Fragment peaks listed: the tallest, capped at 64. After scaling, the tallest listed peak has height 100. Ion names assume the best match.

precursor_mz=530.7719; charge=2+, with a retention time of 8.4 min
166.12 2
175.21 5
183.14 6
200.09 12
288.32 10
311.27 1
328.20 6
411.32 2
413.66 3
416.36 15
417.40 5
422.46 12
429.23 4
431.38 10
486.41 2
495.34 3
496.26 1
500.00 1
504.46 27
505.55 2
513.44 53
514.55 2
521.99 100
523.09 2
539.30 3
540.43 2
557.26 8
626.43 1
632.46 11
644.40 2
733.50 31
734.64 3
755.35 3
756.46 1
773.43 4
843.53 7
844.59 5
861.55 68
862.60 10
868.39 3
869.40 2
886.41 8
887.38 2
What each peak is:
  175.21 y1
  288.32 y2
  504.46 y4
  632.46 y5
  733.50 y6
  861.55 y7
  431.38 y7++
  495.34 y8++
  200.09 b2
  328.20 b3
  429.23 b4
  557.26 b5
  644.40 b6
  773.43 b7
  886.41 b8
  843.53 y7-H2O
  422.46 y7-H2O++
  183.14 b2-NH3
  311.27 b3-NH3
  411.32 b4-H2O
  539.30 b5-H2O
  626.43 b6-H2O
  755.35 b7-H2O
  521.99 precursor-H2O++
  505.55 y4 13C
  734.64 y6 13C
  862.60 y7 13C
  887.38 b8 13C
Match: AQQTQSEIR (0.99)
PTMs: none
Monoisotopic mass: 1059.5309 Da
Precursor error: -1.5 ppm
Taxon: Bacteroides thetaiotaomicron
Neutral mass: 1059.529 Da

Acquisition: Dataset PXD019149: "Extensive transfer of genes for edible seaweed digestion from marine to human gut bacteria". Taxon: Bacteroides thetaiotaomicron. Sample details: strain: 3731. The digestion used trypsin. Fragmentation by CID; spectra measured on LTQ Orbitrap Classic. MS2 resolution: low (0.5 m/z tolerance).